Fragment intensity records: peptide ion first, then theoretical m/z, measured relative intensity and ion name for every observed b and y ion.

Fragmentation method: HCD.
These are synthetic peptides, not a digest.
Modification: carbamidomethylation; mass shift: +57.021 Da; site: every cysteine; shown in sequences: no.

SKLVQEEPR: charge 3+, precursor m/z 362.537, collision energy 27
685.388   3 b6+
658.315   5 y5+
556.345   3 b5+
530.257   41 y4+
499.785   3 y8++
428.287   16 b4+
401.214   16 y3+
329.218   16 b3+
278.676   3 b5++
272.172   100 y2+
216.134   18 b2+
175.119   25 y1+
136.589   4 y2++

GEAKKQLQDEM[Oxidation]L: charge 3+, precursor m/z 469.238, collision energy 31
883.500   14 b8+
755.441   14 b7+
642.357   13 b6+
637.806   10 b11++
564.288   40 b10++
514.298   9 b5+
499.767   77 b9++
442.253   28 b8++
279.137   8 y2+
258.108   12 b3+
187.071   100 b2+
132.102   47 y1+

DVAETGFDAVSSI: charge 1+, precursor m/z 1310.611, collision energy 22
1179.516   9 b12+
1096.516   7 y11+
1092.484   26 b11+
1025.479   7 y10+
1005.452   100 b10+
906.384   68 b9+
896.436   13 y9+
835.347   19 b8+
795.388   8 y8+
738.367   4 y7+
720.320   24 b7+
573.251   8 b6+
516.230   6 b5+
476.271   1 y5+
415.182   3 b4+
405.234   1 y4+
306.166   1 y3+
286.140   2 b3+
215.103   1 b2+

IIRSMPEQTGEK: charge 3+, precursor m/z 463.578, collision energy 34
788.378   42 y7+
698.402   2 b6+
691.326   24 y6+
638.322   35 y11++
601.349   100 b5+
581.780   12 y10++
562.283   26 y5+
470.309   32 b4+
434.225   41 y4+
394.693   19 y7++
383.277   15 b3+
349.705   8 b6++
333.177   27 y3+
301.178   4 b5++
276.155   8 y2+
235.658   5 b4++
227.175   3 b2+
147.113   44 y1+

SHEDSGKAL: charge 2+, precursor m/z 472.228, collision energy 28
741.316   45 b7+
719.357   72 y7+
613.221   28 b6+
469.168   23 b4+
428.712   32 y8++
406.680   66 b8++
371.162   21 b7++
354.141   25 b3+
225.098   100 b2+
203.139   46 y2+
132.102   28 y1+

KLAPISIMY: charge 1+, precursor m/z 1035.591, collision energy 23
907.496   9 y8+
854.517   95 b8+
794.412   30 y7+
723.476   100 b7+
723.375   72 y6+
610.392   19 b6+
523.360   28 b5+
513.238   2 y4+
313.223   3 b3+
313.122   1 y2+

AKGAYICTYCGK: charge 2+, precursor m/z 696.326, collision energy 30
1192.513   100 y10+
1188.518   3 b10+
1135.491   14 y9+
1064.454   42 y8+
1028.487   4 b9+
901.391   41 y7+
865.424   3 b8+
788.307   53 y6+
764.376   2 b7+
660.807   39 y11++
628.276   19 y5+
604.345   13 b6+
527.228   16 y4+
491.261   12 b5+
364.165   28 y3+
328.198   10 b4+
257.161   12 b3+
204.134   16 y2+
200.139   41 b2+
147.113   5 y1+

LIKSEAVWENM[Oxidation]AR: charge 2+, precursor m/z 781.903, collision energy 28
1336.631   13 y11+
1208.536   48 y10+
1121.504   14 y9+
1056.572   3 b9+
992.462   26 y8+
927.530   5 b8+
921.425   28 y7+
822.356   51 y6+
741.451   16 b7+
725.361   11 y12++
668.819   100 y11++
642.382   12 b6+
636.277   20 y5+
571.345   8 b5+
507.234   12 y4+
442.302   10 b4+
355.270   6 b3+
246.156   1 y2+
227.175   9 b2+
175.119   3 y1+

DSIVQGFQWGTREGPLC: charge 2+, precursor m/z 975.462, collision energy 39
1634.774   12 y14+
1561.739   3 b14+
1535.706   35 y13+
1504.718   2 b13+
1407.647   92 y12+
1375.675   7 b12+
1350.626   26 y11+
1203.557   36 y10+
1075.499   76 y9+
1061.505   2 b9+
889.420   96 y8+
832.398   20 y7+
747.367   2 b7+
731.350   26 y6+
704.327   2 y12++
600.299   7 b6+
575.249   7 y5+
543.277   4 b5+
446.207   29 y4+
415.219   26 b4+
389.185   44 y3+
316.150   100 b3+
292.133   19 y2+
203.066   48 b2+
179.048   67 y1+

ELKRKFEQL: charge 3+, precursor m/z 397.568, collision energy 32
931.536   7 b7+
655.425   21 b5+
530.301   22 b8++
527.330   9 b4+
474.785   26 y7++
466.272   72 b7++
401.750   13 b6++
328.216   5 b5++
243.134   45 b2+
132.102   100 y1+

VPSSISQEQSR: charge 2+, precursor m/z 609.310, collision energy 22
1118.544   2 y10+
1021.491   16 y9+
956.468   1 b9+
934.459   6 y8+
847.427   6 y7+
828.410   1 b8+
734.343   26 y6+
699.367   2 b7+
647.311   5 y5+
571.309   2 b6+
559.775   100 y10++
519.252   5 y4+
511.249   4 y9++
484.277   10 b5+
424.217   1 y7++
390.210   3 y3+
371.193   4 b4+
284.160   4 b3+
262.151   2 y2+
197.128   10 b2+
175.119   1 y1+